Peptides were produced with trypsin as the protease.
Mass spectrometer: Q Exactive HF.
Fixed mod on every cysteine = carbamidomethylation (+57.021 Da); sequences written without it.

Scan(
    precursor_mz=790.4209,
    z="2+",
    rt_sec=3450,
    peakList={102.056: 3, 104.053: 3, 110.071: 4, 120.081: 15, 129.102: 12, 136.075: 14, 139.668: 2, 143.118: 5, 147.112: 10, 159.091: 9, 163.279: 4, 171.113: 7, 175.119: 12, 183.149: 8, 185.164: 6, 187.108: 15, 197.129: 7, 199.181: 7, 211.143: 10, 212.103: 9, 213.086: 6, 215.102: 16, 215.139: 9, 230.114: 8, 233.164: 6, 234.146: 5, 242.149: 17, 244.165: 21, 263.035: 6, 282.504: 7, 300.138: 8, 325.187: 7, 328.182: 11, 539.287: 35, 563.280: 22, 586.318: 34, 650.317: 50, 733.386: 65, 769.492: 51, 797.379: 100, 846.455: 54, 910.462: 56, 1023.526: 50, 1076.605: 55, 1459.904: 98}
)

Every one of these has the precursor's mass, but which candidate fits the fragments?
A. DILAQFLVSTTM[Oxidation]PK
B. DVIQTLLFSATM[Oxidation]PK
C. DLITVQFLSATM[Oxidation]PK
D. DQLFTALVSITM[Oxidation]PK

Answer: B
b and y ions with a match: 2 for A, 8 for B, 5 for C and 3 for D.

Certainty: 0.99
Fragment annotation:
y7 797.379
y7-CH4SO 733.386
y8 910.462
y6 650.317
b5-H2O 539.287
y6-CH4SO 586.318
y5 563.280
y2 244.165
b2 215.102
immonium F 120.081
a2 187.108
y1-H2O 129.102
b3 328.182
y1 147.112
immonium M 104.053